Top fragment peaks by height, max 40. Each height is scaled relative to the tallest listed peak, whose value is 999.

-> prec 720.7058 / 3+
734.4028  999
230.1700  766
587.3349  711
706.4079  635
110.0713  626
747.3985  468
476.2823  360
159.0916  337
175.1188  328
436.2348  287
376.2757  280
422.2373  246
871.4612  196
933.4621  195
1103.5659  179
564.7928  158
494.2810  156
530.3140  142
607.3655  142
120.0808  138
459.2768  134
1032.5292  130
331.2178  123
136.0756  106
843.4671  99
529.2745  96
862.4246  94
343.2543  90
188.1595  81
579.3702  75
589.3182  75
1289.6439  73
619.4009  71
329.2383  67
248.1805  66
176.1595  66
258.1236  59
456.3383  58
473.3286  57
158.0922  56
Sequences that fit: {"(tmt)-TQAGFHWAVADGVDTTVR": 0.99}
Formula: C93[13C]4H147N26[15N]O29
Calculated monoisotopic mass: 2159.0963 Da
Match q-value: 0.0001
Protein match: Deoxyribonuclease-1-like 1 (DNASE1L1, Q2QDF0)
Location: 213-230
Identified fragments: 734.40 -> b5; 230.17 -> intact tag; 587.33 -> b4; 706.41 -> a5; 110.07 -> H immonium; 747.40 -> y7; 476.28 -> y4; 159.09 -> W immonium; 175.12 -> y1; 436.23 -> b6^2+; 871.46 -> b6; 933.46 -> y9; 1103.57 -> y11; 564.79 -> b8^2+; 530.31 -> b3; 120.08 -> F immonium; 459.28 -> b2; 1032.53 -> y10; 331.22 -> b1; 843.47 -> a6; 529.27 -> b7^2+; 862.42 -> y8; 1289.64 -> y12; 258.12 -> internal WA; 158.09 -> y1-NH3

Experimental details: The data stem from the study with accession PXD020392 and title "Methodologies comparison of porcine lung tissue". The sample under study is from Sus scrofa domesticus. Conditions of this sample: material: lung tissue; tmt mix: control and hydrogen sulfide inhalation lung samples; fraction: fraction 4. The digest was prepared with trypsin. MS instrument: Orbitrap Fusion Lumos | fragmentation: HCD.